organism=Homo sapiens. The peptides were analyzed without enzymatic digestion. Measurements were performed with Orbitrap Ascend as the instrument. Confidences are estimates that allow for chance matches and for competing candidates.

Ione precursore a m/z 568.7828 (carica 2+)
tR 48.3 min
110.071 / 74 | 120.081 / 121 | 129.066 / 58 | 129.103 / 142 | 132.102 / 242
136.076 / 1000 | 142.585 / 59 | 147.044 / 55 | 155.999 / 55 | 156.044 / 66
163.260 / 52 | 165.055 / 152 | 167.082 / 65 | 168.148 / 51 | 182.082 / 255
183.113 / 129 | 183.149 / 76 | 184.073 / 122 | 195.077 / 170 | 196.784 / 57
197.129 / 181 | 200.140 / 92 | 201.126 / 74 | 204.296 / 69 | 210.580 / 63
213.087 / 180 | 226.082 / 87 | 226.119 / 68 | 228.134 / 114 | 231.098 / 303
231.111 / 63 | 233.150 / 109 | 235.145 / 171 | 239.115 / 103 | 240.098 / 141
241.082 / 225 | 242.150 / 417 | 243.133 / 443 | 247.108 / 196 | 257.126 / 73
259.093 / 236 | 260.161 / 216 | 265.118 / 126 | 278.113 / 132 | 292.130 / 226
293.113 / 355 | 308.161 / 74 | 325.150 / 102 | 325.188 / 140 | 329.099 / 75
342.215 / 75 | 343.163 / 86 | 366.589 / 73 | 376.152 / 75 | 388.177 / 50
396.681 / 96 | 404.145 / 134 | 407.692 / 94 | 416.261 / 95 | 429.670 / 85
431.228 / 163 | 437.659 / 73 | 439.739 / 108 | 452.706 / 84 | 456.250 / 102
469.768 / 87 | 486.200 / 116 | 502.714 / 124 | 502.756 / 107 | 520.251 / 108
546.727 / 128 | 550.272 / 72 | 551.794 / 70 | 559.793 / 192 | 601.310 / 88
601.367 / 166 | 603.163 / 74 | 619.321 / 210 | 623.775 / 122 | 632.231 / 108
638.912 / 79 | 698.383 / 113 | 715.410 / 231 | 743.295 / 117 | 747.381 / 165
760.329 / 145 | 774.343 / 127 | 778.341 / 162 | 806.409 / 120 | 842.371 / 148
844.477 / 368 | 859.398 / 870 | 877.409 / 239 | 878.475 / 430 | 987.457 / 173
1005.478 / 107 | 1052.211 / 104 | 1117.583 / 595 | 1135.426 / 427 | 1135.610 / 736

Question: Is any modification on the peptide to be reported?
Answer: No modifications to list.

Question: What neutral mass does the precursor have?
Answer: From (m/z − 1.00728) × 2 we get 1135.551 Da.

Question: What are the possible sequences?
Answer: EEYNNKVQL
Probability: 99%

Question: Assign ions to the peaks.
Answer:
| m/z | ion |
|---|---|
| 136.076 | imm Y |
| 859.398 | b7-H2O+ |
| 243.133 | y2-NH3+ |
| 878.475 | y7+ |
| 242.150 | y2-H2O+ |
| 231.098 | a2+ |
| 132.102 | y1+ |
| 877.409 | b7+ |
| 259.093 | b2+ |
| 715.410 | y6+ |
| 241.082 | b2-H2O+ |
| 260.161 | y2+ |
| 987.457 | b8-H2O+ |
| 601.367 | y5+ |
| 431.228 | y7-NH3++ |
| 778.341 | b6+ |
| 760.329 | b6-H2O+ |
| 404.145 | b3-H2O+ |
| 698.383 | y6-NH3+ |
| 439.739 | y7++ |
| 520.251 | internal YNNK |
| 632.231 | b5-H2O+ |
| 342.215 | internal NKV |

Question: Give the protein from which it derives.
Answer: DDB1- and CUL4-associated factor 7 (DCAF7, P61962), residues 41 to 49.

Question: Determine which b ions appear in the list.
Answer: b2, b6 and b7.

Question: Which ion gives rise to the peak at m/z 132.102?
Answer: m/z 132.102: y1+, the last residue (L), charge 1+.